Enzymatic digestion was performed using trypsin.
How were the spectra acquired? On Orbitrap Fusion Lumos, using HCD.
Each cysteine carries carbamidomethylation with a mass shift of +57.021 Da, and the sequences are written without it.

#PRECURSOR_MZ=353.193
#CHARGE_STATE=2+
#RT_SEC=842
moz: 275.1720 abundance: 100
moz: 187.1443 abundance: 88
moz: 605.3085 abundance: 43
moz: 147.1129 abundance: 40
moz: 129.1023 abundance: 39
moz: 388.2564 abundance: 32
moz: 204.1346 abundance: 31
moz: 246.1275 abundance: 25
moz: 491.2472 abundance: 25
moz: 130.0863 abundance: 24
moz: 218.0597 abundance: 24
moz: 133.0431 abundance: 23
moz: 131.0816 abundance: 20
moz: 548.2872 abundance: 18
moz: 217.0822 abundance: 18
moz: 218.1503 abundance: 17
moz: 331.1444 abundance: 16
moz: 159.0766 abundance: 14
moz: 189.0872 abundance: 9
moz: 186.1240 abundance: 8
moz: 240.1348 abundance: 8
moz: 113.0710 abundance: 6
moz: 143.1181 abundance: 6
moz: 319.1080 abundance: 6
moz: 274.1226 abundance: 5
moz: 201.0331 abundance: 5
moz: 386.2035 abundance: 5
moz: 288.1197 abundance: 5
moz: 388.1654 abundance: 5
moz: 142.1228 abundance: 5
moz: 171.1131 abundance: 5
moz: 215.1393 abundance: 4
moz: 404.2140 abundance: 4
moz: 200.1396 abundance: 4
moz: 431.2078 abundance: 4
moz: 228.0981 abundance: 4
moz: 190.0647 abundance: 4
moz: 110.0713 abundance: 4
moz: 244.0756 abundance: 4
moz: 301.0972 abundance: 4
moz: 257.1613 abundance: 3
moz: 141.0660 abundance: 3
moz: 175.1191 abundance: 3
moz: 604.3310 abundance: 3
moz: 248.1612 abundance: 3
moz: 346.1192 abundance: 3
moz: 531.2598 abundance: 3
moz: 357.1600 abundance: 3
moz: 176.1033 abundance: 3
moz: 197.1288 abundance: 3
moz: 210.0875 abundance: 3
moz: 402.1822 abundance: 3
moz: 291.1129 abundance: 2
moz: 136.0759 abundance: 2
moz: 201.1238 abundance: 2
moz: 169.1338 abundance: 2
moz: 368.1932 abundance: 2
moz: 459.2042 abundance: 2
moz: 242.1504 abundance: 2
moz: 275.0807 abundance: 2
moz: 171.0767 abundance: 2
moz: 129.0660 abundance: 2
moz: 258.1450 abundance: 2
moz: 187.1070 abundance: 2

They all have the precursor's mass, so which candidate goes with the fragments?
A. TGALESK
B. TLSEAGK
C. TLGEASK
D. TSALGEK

Answer: B
Looking at matched b and y ions, we get 3 for A, 8 for B, 5 for C and 3 for D.

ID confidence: 99%
Peak identities: y1 147.1129 | y2 204.1346 | y3 275.1720 | y4 404.2140 | y5 491.2472 | y5^2 246.1275 | y6 604.3310 | b2 215.1393 | y1-H2O 129.1023 | y1-NH3 130.0863 | y2-H2O 186.1240 | y2-NH3 187.1070 | y3-H2O 257.1613 | y3-NH3 258.1450 | y4-H2O 386.2035 | b2-H2O 197.1288 | a2 187.1443 | internal AG 129.0660 | internal SE-CO 189.0872 | internal LS 201.1238 | internal SE 217.0822 | internal SEA 288.1197